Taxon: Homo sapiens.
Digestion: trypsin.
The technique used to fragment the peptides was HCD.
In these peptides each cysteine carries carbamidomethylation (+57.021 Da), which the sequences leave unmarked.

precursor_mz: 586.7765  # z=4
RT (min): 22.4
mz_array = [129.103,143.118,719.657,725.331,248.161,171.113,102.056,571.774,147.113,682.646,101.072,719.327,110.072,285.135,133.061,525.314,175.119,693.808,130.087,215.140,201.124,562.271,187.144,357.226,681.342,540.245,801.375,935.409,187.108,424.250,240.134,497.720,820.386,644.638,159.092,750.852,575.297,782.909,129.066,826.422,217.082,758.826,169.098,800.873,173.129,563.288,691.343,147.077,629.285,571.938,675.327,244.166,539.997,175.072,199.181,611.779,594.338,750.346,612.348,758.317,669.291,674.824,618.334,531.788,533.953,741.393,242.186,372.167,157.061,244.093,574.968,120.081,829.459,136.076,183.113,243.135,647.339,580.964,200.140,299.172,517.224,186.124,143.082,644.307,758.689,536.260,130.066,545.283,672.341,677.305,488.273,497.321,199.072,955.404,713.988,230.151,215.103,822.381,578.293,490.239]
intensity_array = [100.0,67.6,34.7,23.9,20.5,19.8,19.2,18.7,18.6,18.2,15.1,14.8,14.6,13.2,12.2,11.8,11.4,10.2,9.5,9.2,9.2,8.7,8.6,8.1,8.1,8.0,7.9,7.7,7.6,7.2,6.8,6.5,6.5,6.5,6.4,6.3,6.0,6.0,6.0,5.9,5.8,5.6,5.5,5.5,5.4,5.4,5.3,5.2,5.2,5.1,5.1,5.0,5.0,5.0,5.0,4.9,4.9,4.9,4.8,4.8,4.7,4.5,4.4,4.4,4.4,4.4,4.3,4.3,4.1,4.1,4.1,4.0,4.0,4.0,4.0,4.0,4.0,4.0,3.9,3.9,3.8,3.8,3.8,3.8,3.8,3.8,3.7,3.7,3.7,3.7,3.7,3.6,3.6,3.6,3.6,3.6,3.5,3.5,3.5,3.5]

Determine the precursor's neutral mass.
(m/z − 1.00728) × 4 = 2343.077 Da.

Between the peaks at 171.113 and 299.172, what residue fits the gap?
The residue mass of glutamine (Q) is 128.059, which matches the gap of 128.059.

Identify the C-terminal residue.
Lysine (K)

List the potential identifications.
AVQN(+0.98)SSRHDGKEVDEGAWETK, fairly confident; AVQ(+0.98)NSSRHDGKEVDEGAWETK, doubtful

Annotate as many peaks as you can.
147.113 -> y1; 248.161 -> y2; 563.288 -> y4; 691.343 -> y6; 820.386 -> y7; 935.409 -> y8; 674.824 -> y12 2+; 800.873 -> y14 2+; 644.307 -> y17 3+; 682.646 -> y18 3+; 725.331 -> y19 3+; 171.113 -> b2; 299.172 -> b3; 129.103 -> y1-H2O; 130.087 -> y1-NH3; 230.151 -> y2-H2O; 143.118 -> a2; 101.072 -> Q immonium; 102.056 -> E immonium; 110.072 -> H immonium; 159.092 -> W immonium; 644.638 -> y17 3+ M+1; 675.327 -> y12 2+ M+1; 801.375 -> y14 2+ M+1

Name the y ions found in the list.
y1, y2, y4, y6, y7, y8, y12, y14, y17, y18 and y19.

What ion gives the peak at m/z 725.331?
The ion y19 3+ gives the peak at m/z 725.331; it corresponds to the last 19 residues (QNSSRHDGKEVDEGAWETK), charge 3+.

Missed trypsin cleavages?
missed=2; after R7 and K11.

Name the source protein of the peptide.
Protein LYRIC (MTDH, Q86UE4), residues 175 to 195.